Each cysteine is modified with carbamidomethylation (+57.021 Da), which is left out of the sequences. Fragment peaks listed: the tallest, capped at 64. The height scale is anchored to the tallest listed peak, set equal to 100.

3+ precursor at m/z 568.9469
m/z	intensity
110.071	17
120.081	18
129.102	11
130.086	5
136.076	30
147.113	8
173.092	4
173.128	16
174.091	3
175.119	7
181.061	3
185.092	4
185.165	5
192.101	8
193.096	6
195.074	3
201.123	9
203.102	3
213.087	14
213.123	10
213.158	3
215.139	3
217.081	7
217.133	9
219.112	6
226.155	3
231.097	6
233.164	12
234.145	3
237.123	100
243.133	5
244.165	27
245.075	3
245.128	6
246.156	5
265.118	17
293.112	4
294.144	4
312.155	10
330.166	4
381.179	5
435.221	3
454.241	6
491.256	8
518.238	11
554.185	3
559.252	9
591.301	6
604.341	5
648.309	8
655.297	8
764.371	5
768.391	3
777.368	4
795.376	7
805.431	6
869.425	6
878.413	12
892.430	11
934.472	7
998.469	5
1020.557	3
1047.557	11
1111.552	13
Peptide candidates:
  TYETVLETIHHM(+15.99)SK, 99%
Modified residues: oxidation on M12; Monoisotopic mass: 1703.8189 Da; Precursor mass error: -0.0 ppm; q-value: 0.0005; Precursor neutral mass: 1703.819 Da; Residues the ladder does not order: T1-Y2, E3-V5
Fragment ions:
ion	m/z
immonium H	110.071
y1-H2O	129.102
y1-NH3	130.086
immonium Y	136.076
y1	147.113
y2	234.145
a2	237.123
b2	265.118
internal-ETV-H2O	312.155
internal-ETV	330.166
y3	381.179
y7++	435.221
y4-CH4SO	454.241
y4	518.238
y5-CH4SO	591.301
y5	655.297
y6	768.391
y7-CH4SO	805.431
y7	869.425
y8-CH4SO	934.472
y8	998.469
y9-CH4SO	1047.557
y9	1111.552

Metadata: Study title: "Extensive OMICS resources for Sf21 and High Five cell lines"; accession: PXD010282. Species in the dataset: Spodoptera frugiperda and Trichoplusia ni. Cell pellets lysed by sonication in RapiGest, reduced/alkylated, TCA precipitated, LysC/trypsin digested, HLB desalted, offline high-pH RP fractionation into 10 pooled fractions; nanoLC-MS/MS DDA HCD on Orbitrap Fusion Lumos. Sample details: strain: Sf21; material: cells; extract: tryptic peptides, high pH reversed-phase prefractionated; method: MaxQuant Andromeda peak list, HCD FTMS. Digestion enzyme: trypsin. Multiply charged fragments may be listed at their singly charged m/z, since the data were charge-deconvoluted.